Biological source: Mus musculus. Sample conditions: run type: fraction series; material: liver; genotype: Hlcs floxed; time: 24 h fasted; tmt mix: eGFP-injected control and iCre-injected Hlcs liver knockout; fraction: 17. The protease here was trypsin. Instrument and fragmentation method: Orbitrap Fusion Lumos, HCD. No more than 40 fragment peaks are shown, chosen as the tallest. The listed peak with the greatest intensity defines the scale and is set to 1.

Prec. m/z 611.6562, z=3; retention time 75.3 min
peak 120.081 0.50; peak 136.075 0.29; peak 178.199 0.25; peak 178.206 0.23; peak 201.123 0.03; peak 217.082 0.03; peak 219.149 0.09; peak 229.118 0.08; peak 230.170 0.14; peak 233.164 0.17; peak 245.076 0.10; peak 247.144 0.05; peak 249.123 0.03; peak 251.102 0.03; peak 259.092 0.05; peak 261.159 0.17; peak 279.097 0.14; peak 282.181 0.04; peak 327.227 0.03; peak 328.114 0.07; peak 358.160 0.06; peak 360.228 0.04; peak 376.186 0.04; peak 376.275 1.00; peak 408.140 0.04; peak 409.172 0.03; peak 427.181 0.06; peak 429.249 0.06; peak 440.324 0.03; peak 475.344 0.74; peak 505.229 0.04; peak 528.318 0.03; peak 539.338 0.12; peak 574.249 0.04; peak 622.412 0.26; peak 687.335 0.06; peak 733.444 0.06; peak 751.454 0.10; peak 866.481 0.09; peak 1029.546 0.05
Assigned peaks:
376.28,y1
475.34,y2
622.41,y3
751.45,y4
866.48,y5
1029.55,y6
261.16,b2
360.23,b3
733.44,y4-H2O
687.34,b6-H2O
233.16,a2
201.12,VE-CO internal
217.08,ES internal
219.15,FV-CO internal
229.12,VE internal
245.08,DE internal
247.14,FV internal
251.10,YD-CO internal
259.09,EE internal
279.10,YD internal
358.16,VEE internal
376.19,FVE internal
408.14,YDE internal
505.23,FVEE internal
120.08,imm F
136.08,imm Y
230.17,tag ion
Best match: IFVEESVYDEFVK[+229.1629]
Match confidence: firm
Elemental formula: C84[13C]4H130N15[15N]O26; Intensity explained: 81%; Bond coverage: 8 of 12; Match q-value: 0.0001; Protein: Aldehyde dehydrogenase 1A1 (Aldh1a1, P24549); Location: 309-321; Species: Mus musculus; Order not shown by the fragments: I1-F2, E4-V7